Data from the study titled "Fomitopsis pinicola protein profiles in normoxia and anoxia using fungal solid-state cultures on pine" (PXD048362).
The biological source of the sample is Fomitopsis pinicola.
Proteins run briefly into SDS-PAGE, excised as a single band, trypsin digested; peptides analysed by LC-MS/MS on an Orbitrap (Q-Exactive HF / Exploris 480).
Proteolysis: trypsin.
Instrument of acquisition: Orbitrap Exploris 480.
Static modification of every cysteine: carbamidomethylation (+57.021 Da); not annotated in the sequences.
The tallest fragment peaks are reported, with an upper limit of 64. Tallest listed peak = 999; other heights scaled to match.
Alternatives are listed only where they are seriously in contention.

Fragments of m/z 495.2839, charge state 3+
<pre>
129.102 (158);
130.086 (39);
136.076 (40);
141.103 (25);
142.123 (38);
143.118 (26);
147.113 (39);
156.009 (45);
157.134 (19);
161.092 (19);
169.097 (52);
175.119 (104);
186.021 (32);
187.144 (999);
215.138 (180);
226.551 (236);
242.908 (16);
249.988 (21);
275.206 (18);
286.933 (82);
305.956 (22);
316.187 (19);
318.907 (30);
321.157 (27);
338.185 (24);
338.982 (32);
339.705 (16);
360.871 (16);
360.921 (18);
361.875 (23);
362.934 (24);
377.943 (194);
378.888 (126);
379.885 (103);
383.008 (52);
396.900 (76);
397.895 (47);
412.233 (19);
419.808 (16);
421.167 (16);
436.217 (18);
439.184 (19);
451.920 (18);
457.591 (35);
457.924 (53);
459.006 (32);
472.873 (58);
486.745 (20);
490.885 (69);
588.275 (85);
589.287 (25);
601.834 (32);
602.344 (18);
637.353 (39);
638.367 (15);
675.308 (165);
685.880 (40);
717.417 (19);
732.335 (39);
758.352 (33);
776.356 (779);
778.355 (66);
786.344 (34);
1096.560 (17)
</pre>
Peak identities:
147.113	y1 +K
275.206	y2 +K
717.417	y6
601.834	y10++
637.353	y11++ +A
685.880	y12++ +P
457.591	y12+++
129.102	y1-H2O
130.086	y1-NH3
457.924	y12+++ iso1
Match: LPALEDKDEVVKK
Conf.: 0.90
Also possible: none
PTMs: none
Mass error: +0.3 ppm
Explained intensity: 10%
Bond coverage: 6 of 12
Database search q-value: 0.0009
From protein: Cobalamin-independent methionine synthase MetE C-terminal/archaeal domain-containing protein (FOMPIDRAFT_1024052, S8FE31)
Position in protein: 323-335
Residues the ladder does not order: L4-K7, D8-V11